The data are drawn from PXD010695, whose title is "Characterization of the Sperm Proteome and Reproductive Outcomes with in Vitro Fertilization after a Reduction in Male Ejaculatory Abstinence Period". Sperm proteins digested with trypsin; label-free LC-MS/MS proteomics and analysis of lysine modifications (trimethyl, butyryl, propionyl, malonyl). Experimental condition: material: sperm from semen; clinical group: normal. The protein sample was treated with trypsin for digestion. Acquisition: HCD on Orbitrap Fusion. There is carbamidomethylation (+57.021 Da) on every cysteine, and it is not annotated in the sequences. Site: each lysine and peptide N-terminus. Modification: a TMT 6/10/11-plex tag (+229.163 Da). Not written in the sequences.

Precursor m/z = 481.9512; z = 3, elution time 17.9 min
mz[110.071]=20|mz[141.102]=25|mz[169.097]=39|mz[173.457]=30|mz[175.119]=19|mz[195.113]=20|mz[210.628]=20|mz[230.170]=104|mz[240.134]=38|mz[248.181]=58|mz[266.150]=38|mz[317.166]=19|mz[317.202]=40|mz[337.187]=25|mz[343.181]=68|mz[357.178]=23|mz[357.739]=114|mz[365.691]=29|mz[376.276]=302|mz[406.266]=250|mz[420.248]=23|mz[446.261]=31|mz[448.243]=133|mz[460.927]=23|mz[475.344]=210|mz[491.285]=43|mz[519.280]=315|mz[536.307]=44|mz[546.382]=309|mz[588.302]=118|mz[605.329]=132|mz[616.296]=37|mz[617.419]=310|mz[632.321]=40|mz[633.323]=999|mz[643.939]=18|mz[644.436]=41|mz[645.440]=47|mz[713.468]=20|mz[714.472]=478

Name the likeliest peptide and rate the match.
SMANPPAAVK [almost certain]

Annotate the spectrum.
- 633.32: b4
- 714.47: y5
- 519.28: b3
- 617.42: y4
- 546.38: y3
- 376.28: y1
- 406.27: y6++
- 475.34: y2
- 448.24: b2
- 605.33: a4
- 357.74: y5++
- 230.17: whole tag
- 491.29: a3
- 317.20: b1
- 169.10: int(PA)
- 266.15: int(PPA)
- 240.13: int(PAA)
- 616.30: b4-NH3
- 337.19: int(PPAA)
- 141.10: int(PA-CO)
- 420.25: a2
- 195.11: int(PP)

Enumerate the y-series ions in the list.
y1, y2, y3, y4, y5 and y6.

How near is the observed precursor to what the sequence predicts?
That is an error of -0.2 ppm, since the calculated m/z is 481.9513.